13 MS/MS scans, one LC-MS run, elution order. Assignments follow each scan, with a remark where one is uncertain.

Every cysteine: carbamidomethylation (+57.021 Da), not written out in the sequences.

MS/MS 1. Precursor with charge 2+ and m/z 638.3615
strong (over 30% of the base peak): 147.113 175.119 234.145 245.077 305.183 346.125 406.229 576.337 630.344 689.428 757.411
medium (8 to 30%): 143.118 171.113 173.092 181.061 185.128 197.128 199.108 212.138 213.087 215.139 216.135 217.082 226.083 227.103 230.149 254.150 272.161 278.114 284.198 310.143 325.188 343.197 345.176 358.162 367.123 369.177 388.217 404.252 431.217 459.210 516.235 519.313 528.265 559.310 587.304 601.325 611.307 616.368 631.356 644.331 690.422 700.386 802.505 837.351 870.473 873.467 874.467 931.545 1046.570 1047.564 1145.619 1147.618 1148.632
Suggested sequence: KTDEIIGITASK - 0.99
Explained peaks: 576.337 (y6+), 406.229 (y4+), 234.145 (y2+), 689.428 (y7+), 147.113 (y1+), 346.125 (internal TDE), 305.183 (y3+), 757.411 (b7+), 245.077 (internal DE), 254.150 (internal GIT-H2O), 217.082 (internal TD), 587.304 (b5+), 216.135 (y2-H2O+), 358.162 (internal DEI), 559.310 (y6-NH3+), 197.128 (internal IT-H2O), 215.139 (internal IT), 272.161 (internal GIT), 459.210 (internal TDEI), 700.386 (b6+), 212.138 (b2-H2O+), 345.176 (b3+), 802.505 (y8+), 143.118 (internal IG-CO), 1046.570 (y10+), 388.217 (y4-H2O+), 343.197 (internal GITA), 171.113 (internal IG), 1147.618 (y11+), 230.149 (b2+), 519.313 (y5+), 173.092 (internal TA), 284.198 (internal IIG), 931.545 (y9+)

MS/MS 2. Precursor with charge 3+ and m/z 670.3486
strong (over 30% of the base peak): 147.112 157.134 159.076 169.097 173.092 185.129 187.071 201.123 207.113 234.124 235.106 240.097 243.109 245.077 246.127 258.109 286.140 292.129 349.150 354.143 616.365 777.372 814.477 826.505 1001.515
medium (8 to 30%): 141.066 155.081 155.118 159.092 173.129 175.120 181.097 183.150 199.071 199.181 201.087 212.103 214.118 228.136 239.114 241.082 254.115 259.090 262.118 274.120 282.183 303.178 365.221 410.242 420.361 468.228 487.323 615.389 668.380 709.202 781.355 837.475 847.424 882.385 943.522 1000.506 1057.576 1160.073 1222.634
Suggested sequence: GEVEPAIQQNEAQQNLLK - 0.90
Explained peaks: 187.071 (b2+), 147.112 (y1+), 159.076 (a2+), 286.140 (b3+), 814.477 (y7+), 487.323 (y4+), 1057.576 (y9+), 943.522 (y8+), 615.389 (y5+)

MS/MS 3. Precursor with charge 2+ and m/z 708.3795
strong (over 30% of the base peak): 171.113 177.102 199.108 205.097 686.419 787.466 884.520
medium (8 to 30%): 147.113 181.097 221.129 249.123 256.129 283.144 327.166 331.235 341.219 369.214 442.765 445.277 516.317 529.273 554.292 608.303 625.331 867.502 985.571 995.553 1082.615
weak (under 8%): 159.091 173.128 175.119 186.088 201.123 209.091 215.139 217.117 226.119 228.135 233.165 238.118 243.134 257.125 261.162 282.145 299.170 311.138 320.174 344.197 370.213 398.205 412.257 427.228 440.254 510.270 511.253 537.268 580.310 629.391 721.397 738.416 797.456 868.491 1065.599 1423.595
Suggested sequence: GFEPTPTGLANALK - 0.99
Explained peaks: 177.102 (a2+), 884.520 (y9+), 171.113 (internal GL), 205.097 (b2+), 199.108 (internal PT), 787.466 (y8+), 686.419 (y7+), 1082.615 (y11+), 442.765 (y9++), 516.317 (y5+), 445.277 (y4+), 181.097 (internal PT-H2O), 867.502 (y9-NH3+), 147.113 (y1+), 256.129 (internal PTG), 331.235 (y3+), 369.214 (internal PTGL), 554.292 (internal PTGLAN), 985.571 (y10+), 1065.599 (y11-NH3+), 629.391 (y6+), 299.170 (internal LAN), 257.125 (internal ANA), 238.118 (internal PTG-H2O), 440.254 (internal PTGLA), 186.088 (internal AN)

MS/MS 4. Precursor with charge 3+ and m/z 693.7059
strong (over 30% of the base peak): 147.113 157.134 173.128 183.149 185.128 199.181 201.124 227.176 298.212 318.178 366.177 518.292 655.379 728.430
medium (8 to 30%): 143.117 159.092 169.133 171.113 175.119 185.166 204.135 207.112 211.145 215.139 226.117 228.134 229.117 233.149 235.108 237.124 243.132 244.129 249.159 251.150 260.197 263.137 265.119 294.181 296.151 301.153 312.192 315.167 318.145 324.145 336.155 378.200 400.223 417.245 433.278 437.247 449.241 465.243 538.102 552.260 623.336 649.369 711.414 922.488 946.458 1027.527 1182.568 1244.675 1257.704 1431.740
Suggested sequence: ALVDLHWSWDKPITVNGK - 0.99
Explained peaks: 157.134 (a2+), 728.430 (y7+), 185.128 (b2+), 318.178 (y3+), 366.177 (internal DLH), 147.113 (y1+), 518.292 (y5+), 159.092 (immonium W), 301.153 (y3-NH3+), 204.135 (y2+), 312.192 (internal PIT), 417.245 (y4+), 465.243 (internal VDLH), 1244.675 (y11+), 649.369 (b6+), 294.181 (internal PIT-H2O), 552.260 (internal DLHW), 711.414 (y7-NH3+), 922.488 (b8+), 400.223 (y4-NH3+), 315.167 (internal TVN)

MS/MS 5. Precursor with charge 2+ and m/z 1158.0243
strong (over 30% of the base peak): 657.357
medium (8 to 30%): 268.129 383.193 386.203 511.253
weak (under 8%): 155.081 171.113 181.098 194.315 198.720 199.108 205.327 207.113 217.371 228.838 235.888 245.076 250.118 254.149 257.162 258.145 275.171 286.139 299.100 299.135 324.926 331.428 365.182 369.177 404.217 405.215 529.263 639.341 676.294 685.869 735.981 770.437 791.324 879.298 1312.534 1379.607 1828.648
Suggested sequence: AYPTSFGGEDEEDFIPGVEQK - 0.60; else something else - 0.40
Explained peaks: 657.357 (y6+), 268.129 (internal PTS-H2O), 383.193 (internal PGVE), 511.253 (internal PGVEQ), 386.203 (y3-H2O+), 770.437 (y7+), 254.149 (internal PGV), 639.341 (y6-H2O+), 155.081 (internal PG), 199.108 (internal PT), 258.145 (y2-NH3+), 275.171 (y2+), 207.113 (a2+), 171.113 (internal PT-CO), 286.139 (internal PTS), 404.217 (y3+), 181.098 (internal PT-H2O), 257.162 (y2-H2O+), 245.076 (internal ED)

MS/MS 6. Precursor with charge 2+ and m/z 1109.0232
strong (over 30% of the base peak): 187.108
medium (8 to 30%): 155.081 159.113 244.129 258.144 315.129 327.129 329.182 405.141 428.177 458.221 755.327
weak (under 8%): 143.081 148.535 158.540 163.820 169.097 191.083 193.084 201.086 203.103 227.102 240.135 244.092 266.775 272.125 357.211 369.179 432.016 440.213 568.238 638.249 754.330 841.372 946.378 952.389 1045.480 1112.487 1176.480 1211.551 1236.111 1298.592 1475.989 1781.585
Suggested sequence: SVAAEPDNTGTSVSMADQVLGPA - 0.90
Explained peaks: 187.108 (b2+), 244.129 (y3+), 258.144 (b3+), 155.081 (internal GP), 315.129 (internal ADQ), 159.113 (a2+), 329.182 (b4+), 327.129 (internal PDN), 428.177 (internal PDNT), 458.221 (b5+), 405.141 (internal SMAD), 244.092 (internal DQ), 369.179 (internal AAEP), 1211.551 (b13-H2O+), 1298.592 (b14-H2O+), 143.081 (internal AA), 1112.487 (b12-H2O+), 440.213 (b5-H2O+), 357.211 (y4+), 201.086 (internal AE), 272.125 (internal AAE), 227.102 (internal EP), 169.097 (b2-H2O+), 240.135 (b3-H2O+)

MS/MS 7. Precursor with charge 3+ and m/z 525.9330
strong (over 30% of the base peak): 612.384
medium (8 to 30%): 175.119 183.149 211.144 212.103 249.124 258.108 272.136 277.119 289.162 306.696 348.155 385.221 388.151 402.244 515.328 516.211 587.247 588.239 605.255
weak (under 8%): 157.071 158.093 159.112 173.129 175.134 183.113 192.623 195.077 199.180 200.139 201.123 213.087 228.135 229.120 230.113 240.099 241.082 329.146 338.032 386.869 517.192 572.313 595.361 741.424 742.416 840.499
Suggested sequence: QEFEAMVEPLLNR - 0.99
Explained peaks: 612.384 (y5+), 515.328 (y4+), 402.244 (y3+), 183.149 (internal PL-CO), 211.144 (internal PL), 388.151 (b3-NH3+), 277.119 (internal EF), 348.155 (internal FEA), 175.119 (y1+), 587.247 (b5-H2O+), 605.255 (b5+), 272.136 (y2-NH3+), 258.108 (b2+), 289.162 (y2+), 385.221 (y3-NH3+), 516.211 (b4-H2O+), 588.239 (b5-NH3+), 249.124 (internal EF-CO), 306.696 (y5++), 230.113 (a2+), 741.424 (y6+), 595.361 (y5-NH3+), 517.192 (b4-NH3+), 228.135 (internal LN), 229.120 (internal VE), 840.499 (y7+), 201.123 (internal VE-CO), 241.082 (b2-NH3+), 240.099 (b2-H2O+), 158.093 (y1-NH3+), 200.139 (internal LN-CO)

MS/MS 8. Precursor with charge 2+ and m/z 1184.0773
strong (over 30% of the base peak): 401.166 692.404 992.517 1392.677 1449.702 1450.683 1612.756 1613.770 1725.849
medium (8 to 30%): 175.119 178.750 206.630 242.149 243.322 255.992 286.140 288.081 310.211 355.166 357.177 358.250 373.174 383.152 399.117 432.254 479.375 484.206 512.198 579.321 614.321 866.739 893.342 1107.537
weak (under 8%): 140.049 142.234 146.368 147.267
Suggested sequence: LQDDGILYGGEVDGQDIFASVR - 0.99
Explained peaks: 992.517 (y9+), 1449.702 (y14+), 692.404 (y6+), 401.166 (internal DDGI), 1613.770 (y15+ isotope), 1725.849 (y16+), 1612.756 (y15+), 1392.677 (y13+), 1107.537 (y10+), 432.254 (y4+), 286.140 (internal DGI), 579.321 (y5+), 512.198 (b5-NH3+), 357.177 (b3+), 242.149 (b2+), 175.119 (y1+), 288.081 (internal DDG)

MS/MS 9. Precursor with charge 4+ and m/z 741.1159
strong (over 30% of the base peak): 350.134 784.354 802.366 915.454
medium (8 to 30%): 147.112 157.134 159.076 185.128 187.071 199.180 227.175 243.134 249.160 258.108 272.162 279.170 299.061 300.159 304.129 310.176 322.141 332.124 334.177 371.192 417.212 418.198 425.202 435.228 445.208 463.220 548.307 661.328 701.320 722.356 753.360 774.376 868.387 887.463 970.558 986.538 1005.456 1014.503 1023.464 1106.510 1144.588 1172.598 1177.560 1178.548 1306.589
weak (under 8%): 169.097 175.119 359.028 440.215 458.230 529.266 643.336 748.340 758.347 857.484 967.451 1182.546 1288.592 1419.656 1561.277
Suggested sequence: DTRPSGSTLVSALADALEATNTEHVDYK - 0.99
Explained peaks: 802.366 (b8+), 915.454 (b9+), 784.354 (b8-H2O+), 1177.560 (y10+), 310.176 (y2+), 1106.510 (y9+), 258.108 (internal ADA), 1306.589 (y11+), 661.328 (y5+), 774.376 (a8+), 425.202 (y3+), 147.112 (y1+), 272.162 (internal SAL), 1172.598 (b12+), 1005.456 (y8+), 1144.588 (a12+), 371.192 (internal ALAD), 701.320 (b7+), 1419.656 (y12+), 458.230 (b9++), 643.336 (b13++), 1288.592 (y11-H2O+)

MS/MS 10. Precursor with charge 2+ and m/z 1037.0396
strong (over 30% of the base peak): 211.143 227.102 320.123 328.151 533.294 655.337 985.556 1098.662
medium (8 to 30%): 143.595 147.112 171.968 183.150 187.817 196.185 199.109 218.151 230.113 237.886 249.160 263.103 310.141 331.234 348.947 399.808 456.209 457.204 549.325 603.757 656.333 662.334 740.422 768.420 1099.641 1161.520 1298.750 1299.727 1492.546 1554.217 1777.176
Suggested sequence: FGDPETQTVLPLLESDLAK - 0.99
Explained peaks: 985.556 (y9+), 328.151 (internal PET), 533.294 (y5+), 320.123 (b3+), 310.141 (internal PET-H2O), 456.209 (internal PETQ), 662.334 (y6+), 1298.750 (y12+), 331.234 (y3+), 218.151 (y2+), 147.112 (y1+)

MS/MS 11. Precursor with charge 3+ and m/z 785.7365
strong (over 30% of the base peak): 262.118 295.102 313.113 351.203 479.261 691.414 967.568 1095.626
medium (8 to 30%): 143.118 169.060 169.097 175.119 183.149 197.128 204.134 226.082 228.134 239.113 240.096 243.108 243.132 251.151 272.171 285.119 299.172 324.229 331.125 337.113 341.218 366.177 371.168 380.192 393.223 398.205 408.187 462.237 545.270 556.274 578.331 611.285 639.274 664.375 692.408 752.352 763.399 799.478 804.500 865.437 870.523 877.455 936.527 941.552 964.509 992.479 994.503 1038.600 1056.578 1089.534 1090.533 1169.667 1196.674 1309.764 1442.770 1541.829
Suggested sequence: EGGSINQQVDSALDHLLVQFGK - 0.99
Explained peaks: 351.203 (y3+), 313.113 (b4-H2O+), 479.261 (y4+), 691.414 (y6+), 204.134 (y2+), 578.331 (y5+), 941.552 (y8+), 169.060 (b2-H2O+), 1442.770 (y13+), 462.237 (y4-NH3+), 1056.578 (y9+), 371.168 (internal NQQ), 1541.829 (y14+), 226.082 (b3-H2O+), 804.500 (y7+), 664.375 (y12++), 366.177 (internal LDH), 331.125 (b4+), 1169.667 (y10+), 341.218 (internal LVQ)

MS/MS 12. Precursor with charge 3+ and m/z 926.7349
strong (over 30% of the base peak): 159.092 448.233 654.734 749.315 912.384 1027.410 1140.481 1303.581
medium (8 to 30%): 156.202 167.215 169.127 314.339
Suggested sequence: SGDECTVALLDQWYLDYGEDSWR - 0.90
Explained peaks: 912.384 (y7+), 159.092 (immonium W), 1027.410 (y8+), 1140.481 (y9+), 448.233 (y3+), 1303.581 (y10+), 749.315 (y6+)

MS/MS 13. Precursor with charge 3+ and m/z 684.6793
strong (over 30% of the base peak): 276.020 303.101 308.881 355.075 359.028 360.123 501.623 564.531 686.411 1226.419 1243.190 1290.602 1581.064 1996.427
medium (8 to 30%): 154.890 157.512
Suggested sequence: [Acetyl]-MEGLLFNANNGYLEGIVR - 0.60; else something else - 0.40
Explained peaks: 360.123 (b3+), 303.101 (b2+), 686.411 (y6+)

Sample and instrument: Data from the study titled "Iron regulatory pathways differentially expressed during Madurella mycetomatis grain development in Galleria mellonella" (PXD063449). Origin (species): Madurella mycetomatis. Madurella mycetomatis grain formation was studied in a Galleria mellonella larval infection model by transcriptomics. The sample: strain: MM55; material: mycelia; treatment: iron limitation; time: 7 days; medium: iron-deplete yeast nitrogen base with glucose and glutamine, pH 6.5; extract: SDS lysate, FASP tryptic digest. Protease used: trypsin. Spectra were acquired by HCD fragmentation; the instrument was Q Exactive.